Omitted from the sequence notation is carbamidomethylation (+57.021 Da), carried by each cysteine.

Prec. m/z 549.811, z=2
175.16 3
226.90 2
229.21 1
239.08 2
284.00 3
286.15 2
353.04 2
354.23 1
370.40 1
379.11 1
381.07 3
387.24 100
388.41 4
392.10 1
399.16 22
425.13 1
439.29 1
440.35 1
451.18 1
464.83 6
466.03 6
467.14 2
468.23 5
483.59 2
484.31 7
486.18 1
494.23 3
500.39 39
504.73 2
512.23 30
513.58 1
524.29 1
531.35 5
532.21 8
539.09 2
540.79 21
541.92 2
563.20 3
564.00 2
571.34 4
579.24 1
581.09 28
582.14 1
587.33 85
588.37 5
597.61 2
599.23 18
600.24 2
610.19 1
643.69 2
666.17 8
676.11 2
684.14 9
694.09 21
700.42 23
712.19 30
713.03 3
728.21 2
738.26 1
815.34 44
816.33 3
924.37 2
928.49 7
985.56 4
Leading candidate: LGIDLSIPDR
Assignment confidence: near certain
Monoisotopic mass: 1097.6081 Da
Intensity explained: 81%
Cleavages seen: 8 of 9
Peak labels: 175.16 = y1, 387.24 = y3, 500.39 = y4, 587.33 = y5, 700.42 = y6, 815.34 = y7, 928.49 = y8, 464.83 = y8++, 985.56 = y9, 284.00 = b3, 399.16 = b4, 512.23 = b5, 599.23 = b6, 712.19 = b7, 924.37 = b9, 381.07 = b4-H2O, 494.23 = b5-H2O, 581.09 = b6-H2O, 571.34 = a6, 540.79 = precursor-H2O++, 388.41 = y3 M+1, 582.14 = b6-H2O M+1, 588.37 = y5 M+1, 600.24 = b6 M+1, 713.03 = b7 M+1, 816.33 = y7 M+1

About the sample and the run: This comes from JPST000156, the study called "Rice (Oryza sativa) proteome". Source species: Oryza sativa. Shotgun proteogenomics of undifferentiated cultured rice cells to build a proteome database that maps peptides to the rice genome and finds novel gene features. Tryptic digests were analysed unfractionated or after strong cation exchange or isoelectric focusing fractionation. The sample: material: undifferentiated cultured cells; extract: tryptic digest; fraction: SCX fraction 2. Peptides were generated by digestion with trypsin. Run on LTQ Orbitrap. MS2 resolution: low (0.5 m/z tolerance).